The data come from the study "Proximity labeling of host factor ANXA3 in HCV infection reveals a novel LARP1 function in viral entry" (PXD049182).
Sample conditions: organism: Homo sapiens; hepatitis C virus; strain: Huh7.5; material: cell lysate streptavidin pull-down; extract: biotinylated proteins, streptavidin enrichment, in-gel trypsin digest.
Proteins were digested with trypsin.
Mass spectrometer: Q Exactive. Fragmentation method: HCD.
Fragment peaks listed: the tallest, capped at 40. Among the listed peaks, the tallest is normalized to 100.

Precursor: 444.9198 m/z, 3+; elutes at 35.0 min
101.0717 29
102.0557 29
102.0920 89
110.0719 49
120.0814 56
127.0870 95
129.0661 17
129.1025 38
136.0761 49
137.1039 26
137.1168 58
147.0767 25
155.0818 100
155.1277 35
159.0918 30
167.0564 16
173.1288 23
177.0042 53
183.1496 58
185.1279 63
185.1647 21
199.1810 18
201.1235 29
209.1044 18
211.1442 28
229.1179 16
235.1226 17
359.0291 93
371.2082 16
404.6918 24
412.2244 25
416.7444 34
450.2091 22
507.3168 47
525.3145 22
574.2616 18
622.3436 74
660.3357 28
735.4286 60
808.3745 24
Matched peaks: y1 (155.1277); y4 (412.2244); y5 (525.3145); b2 (209.1044); y1-H2O (137.1168); b5-H2O (450.2091); Imm-Q (101.0717); Imm-E (102.0557); Imm-H (110.0719)
Best candidate: HAASTVQILGAEK(+8.01) - 55%